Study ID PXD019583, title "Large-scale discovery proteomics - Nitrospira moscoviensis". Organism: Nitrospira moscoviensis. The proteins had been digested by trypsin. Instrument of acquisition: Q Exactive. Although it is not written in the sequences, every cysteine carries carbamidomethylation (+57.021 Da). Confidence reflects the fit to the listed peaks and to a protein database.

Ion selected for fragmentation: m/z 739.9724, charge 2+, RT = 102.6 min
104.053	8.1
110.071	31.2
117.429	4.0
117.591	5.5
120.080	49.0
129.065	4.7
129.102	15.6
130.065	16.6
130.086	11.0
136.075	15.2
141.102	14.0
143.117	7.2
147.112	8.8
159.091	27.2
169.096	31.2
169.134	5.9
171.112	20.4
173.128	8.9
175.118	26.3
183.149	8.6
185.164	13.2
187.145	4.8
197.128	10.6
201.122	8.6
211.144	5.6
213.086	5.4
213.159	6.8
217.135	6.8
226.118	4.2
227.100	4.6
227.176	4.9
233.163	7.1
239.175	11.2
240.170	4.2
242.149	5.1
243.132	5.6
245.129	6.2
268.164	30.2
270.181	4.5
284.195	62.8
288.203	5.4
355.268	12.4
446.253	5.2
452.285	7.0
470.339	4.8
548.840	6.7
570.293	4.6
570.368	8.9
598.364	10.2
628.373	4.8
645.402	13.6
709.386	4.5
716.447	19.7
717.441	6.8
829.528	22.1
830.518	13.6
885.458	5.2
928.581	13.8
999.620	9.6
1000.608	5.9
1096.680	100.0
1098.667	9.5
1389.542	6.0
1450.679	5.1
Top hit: LGLVPAVIAPFILR (almost certain, 99%)
Error: -5.5 ppm
Matched intensity: 59%
Protein: Putative Enoyl-CoA hydratase (NITMOv2_0051, A0A0K2G6E1)
Species: Nitrospira moscoviensis
Neutral mass: 1477.930 Da
Fragment ions: 120.080: imm F | 141.102: internal PA-CO | 143.117: a2 | 169.096: internal PA | 169.134: internal VP-CO | 171.112: b2 | 175.118: y1 | 185.164: internal LV-CO | 197.128: internal VP | 213.159: internal LV | 227.176: internal IL | 245.129: internal PF | 268.164: internal VPA | 270.181: internal GLV | 284.195: b3 | 288.203: y2 | 452.285: internal PAVIA | 548.840: y10 2+ | 628.373: y5-NH3 | 645.402: y5 | 716.447: y6 | 829.528: y7 | 928.581: y8 | 999.620: y9 | 1096.680: y10